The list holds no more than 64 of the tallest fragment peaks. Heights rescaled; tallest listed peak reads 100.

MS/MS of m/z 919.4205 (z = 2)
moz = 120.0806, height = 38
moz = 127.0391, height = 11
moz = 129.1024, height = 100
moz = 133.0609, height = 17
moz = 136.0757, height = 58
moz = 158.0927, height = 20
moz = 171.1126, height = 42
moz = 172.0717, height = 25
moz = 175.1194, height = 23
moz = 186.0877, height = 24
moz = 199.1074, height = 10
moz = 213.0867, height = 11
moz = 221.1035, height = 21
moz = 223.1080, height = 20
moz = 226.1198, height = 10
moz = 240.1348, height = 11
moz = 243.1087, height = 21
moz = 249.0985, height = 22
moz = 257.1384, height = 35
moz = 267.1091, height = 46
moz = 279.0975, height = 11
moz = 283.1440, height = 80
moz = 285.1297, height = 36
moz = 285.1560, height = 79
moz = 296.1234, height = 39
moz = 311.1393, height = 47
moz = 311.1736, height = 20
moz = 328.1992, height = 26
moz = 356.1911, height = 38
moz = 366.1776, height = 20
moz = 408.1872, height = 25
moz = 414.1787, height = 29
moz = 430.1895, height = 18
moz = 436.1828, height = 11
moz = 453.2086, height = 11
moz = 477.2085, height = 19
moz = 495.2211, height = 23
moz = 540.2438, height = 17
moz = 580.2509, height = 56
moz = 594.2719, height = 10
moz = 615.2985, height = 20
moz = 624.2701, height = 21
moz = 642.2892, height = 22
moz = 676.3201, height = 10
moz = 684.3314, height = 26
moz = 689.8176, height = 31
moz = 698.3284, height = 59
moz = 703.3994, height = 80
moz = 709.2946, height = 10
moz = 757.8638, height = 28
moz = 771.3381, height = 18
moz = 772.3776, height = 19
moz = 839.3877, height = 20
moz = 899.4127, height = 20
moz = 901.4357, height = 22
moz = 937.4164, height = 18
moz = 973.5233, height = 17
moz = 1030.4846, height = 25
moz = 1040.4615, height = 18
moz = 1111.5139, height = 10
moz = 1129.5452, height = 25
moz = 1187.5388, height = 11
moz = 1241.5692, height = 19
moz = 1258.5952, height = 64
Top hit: LGNANSSKEEVEHFYN (prob. 99%)
Calculated monoisotopic mass: 1836.8279 Da | Precursor mass error: -0.8 ppm | Neutral mass: 1836.826 Da | Cleavage: one end was not made by the enzyme
What each peak is: 285.1560 [b3], 1258.5952 [b12], 698.3284 [b13++], 136.0757 [imm. Y], 580.2509 [y4], 171.1126 [b2], 296.1234 [y2], 120.0806 [imm. F], 356.1911 [b4], 689.8176 [b13-NH3++], 414.1787 [internal EHF], 328.1992 [a4], 1030.4846 [b10], 1129.5452 [b11], 495.2211 [internal EVEH], 901.4357 [b9], 243.1087 [internal GNA], 366.1776 [internal VEH], 1241.5692 [b12-NH3], 540.2438 [b6-NH3], 133.0609 [y1], 453.2086 [b5-NH3], 279.0975 [y2-NH3], 709.2946 [y5]

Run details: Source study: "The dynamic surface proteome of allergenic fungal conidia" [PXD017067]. Conditions of this sample: organism: Alternaria alternata; material: resting conidia. Digestion: trypsin. Acquisition was done on Q Exactive.